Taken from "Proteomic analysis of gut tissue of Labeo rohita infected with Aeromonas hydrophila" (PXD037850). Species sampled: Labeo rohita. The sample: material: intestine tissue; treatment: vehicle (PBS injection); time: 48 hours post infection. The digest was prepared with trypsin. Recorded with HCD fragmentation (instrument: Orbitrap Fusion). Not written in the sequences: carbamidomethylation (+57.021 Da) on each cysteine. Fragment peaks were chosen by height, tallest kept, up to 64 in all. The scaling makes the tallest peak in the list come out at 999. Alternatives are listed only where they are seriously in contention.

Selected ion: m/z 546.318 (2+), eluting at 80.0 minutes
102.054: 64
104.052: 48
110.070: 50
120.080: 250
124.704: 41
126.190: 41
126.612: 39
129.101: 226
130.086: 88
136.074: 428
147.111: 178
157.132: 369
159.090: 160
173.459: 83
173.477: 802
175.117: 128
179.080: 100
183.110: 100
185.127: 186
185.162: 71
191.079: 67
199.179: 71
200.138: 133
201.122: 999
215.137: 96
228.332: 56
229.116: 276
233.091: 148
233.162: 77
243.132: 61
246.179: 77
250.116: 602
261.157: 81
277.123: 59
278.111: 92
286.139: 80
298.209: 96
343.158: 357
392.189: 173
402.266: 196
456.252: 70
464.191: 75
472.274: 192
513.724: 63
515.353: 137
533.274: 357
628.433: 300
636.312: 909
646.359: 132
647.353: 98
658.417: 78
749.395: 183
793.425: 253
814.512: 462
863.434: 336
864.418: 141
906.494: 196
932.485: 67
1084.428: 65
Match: NYWLIGVVK
Certainty: very high, 99%
Lower-ranked matches: none in contention
Modified residues: none
Calculated mass: 1090.6175 Da
Intensity explained: 27%
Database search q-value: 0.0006
Order not shown by the fragments: N1-Y2, G6-V7
Peak identities: {"129.101": "y1-H2O", "130.086": "y1-NH3", "136.074": "Y immonium", "147.111": "y1", "159.090": "W immonium", "246.179": "y2", "250.116": "a2", "278.111": "b2", "402.266": "y4", "464.191": "b3", "515.353": "y5", "628.433": "y6", "814.512": "y7"}
Likely also present: DLNLPFGGMK [z=2] - b2 229.116, b3 343.158, y6 636.312, y7 749.395, y8 863.434